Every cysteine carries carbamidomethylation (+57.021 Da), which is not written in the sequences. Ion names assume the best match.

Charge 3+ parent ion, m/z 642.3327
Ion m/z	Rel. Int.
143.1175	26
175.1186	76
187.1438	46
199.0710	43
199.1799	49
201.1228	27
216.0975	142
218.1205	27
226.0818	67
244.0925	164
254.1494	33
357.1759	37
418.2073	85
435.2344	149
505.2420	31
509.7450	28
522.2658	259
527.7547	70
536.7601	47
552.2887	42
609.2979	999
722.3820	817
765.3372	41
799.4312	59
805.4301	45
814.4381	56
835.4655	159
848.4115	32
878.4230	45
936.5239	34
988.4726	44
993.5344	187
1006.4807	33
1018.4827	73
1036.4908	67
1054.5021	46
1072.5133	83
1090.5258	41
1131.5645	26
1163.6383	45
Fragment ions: 175.12 [y1 +R], 435.23 [y3 +PY], 218.12 [y3²⁺], 522.27 [y4 +S], 609.30 [y5 +S], 722.38 [y6 +I], 835.47 [y7 +I], 993.53 [y9 +GT], 1163.64 [y11 +GI], 244.09 [b2 +NE], 357.18 [b3 +L], 1090.53 [b9], 418.21 [y3-NH3], 505.24 [y4-NH3], 226.08 [b2-H2O], 1072.51 [b9-H2O], 536.76 [b9-H2O²⁺], 216.10 [a2], 201.12 [int. IS]
Best candidate: NELDK(hex)GIGTIISSPYR
Match confidence: strong
Modified residues: a hexose on K5
Monoisotopic mass: 1923.9789 Da
Mass error: -1.4 ppm
Backbone bonds with an ion: 10 of 15
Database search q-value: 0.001
Neutral mass: 1923.976 Da

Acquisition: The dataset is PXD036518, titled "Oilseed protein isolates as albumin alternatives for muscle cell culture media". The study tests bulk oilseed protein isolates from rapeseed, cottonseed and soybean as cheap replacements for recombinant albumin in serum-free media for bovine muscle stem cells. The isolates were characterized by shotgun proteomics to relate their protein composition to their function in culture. The sample: organism: Glycine max; material: soybean protein isolate; extract: alkaline extraction, acid precipitation, soluble at pH 7.2, ultrafiltration 3 kDa. Proteins were proteolysed with trypsin. Acquisition details: instrument Orbitrap Exploris 480, fragmentation HCD.